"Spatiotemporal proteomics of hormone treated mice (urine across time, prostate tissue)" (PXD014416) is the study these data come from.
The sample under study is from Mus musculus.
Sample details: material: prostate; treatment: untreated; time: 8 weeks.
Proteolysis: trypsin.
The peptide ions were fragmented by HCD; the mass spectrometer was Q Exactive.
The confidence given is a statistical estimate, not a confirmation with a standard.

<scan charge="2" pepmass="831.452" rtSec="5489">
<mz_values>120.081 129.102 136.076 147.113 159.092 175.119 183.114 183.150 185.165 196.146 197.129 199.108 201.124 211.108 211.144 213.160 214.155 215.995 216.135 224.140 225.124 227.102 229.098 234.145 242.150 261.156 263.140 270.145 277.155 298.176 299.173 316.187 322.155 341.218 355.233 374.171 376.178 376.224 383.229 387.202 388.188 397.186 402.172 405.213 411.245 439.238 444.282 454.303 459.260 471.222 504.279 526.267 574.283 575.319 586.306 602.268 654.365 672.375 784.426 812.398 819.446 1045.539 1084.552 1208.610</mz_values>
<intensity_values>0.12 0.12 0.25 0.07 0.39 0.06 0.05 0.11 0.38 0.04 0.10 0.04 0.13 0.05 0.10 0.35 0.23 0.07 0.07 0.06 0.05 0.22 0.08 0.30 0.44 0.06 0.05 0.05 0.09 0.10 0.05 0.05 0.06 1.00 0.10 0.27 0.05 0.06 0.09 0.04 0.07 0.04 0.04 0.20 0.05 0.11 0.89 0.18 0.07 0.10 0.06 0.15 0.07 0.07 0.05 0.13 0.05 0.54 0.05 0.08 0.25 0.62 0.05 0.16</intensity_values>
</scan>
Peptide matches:
1. VIQLYPEFPMPISK | 99%
Elemental formula: C80H124N16O20S
Matched intensity: 79%
Source protein: Amine oxidase (Aoc1l3, Q6WIZ7)
Order not shown by the fragments: V1-I2, P6-E7, P11-I12
Ion assignments: 341.22 is b3 | 444.28 is y4 | 1045.54 is y9 | 672.38 is y6 | 242.15 is int. IQ | 185.17 is a2 | 213.16 is b2 | 234.15 is y2 | 374.17 is int. PEF | 136.08 is immonium Y | 819.45 is y7 | 214.16 is int. IQ-28 | 227.10 is int. PE | 405.21 is int. QLY | 454.30 is b4 | 1208.61 is y10 | 526.27 is int. PMPIS | 602.27 is int. PEFPM | 201.12 is int. IS | 120.08 is immonium F | 129.10 is y1-18 | 183.15 is int. PI-28 | 439.24 is int. PMPI | 211.14 is int. PI | 298.18 is int. PIS | 355.23 is int. IQL | 471.22 is int. PEFP | 277.16 is int. LY | 216.14 is y2-18 | 147.11 is y1 | 575.32 is y5 | 183.11 is int. IS-18 | 654.37 is y6-18 | 199.11 is int. PE-28